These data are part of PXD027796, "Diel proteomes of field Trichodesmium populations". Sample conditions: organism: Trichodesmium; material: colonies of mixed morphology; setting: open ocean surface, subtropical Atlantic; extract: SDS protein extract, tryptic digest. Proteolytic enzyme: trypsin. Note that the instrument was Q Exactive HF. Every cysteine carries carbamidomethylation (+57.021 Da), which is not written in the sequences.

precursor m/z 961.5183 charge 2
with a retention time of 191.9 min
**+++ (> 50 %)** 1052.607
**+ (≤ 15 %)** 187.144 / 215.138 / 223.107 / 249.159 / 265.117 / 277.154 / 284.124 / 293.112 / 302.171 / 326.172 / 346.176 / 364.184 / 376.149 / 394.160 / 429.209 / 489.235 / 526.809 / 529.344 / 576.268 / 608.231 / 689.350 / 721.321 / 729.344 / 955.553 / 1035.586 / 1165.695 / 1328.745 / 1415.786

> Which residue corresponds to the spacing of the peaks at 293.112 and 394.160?
Gap: 101.048 | Match: threonine (T) | Residue mass: 101.048

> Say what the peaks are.
529.344 = y4 | 955.553 = y8 | 1052.607 = y9 +P | 526.809 = y9(2+) | 1165.695 = y10 +L | 1328.745 = y11 +Y | 1415.786 = y12 +S | 293.112 = b2 +YE | 394.160 = b3 +T | 1035.586 = y9-NH3 | 376.149 = b3-H2O | 489.235 = b4-H2O | 576.268 = b5-H2O | 265.117 = a2 | 187.144 = TL-CO internal | 215.138 = TL internal | 249.159 = YL-CO internal | 277.154 = YL internal | 302.171 = TLS internal | 346.176 = LSY-H2O internal | 364.184 = LSY internal

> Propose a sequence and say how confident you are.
{"YETLSYLPPLTDLQIR": 0.99}

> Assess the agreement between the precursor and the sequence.
The m/z calculates to 961.5171, so the error is +1.2 ppm.

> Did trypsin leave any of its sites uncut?
No missed cleavages.

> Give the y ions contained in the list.
y4, y8, y9, y10, y11 and y12.

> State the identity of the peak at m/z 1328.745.
The peak at m/z 1328.745 is the ion y11, which here means the last 11 residues (YLPPLTDLQIR), charge 1+.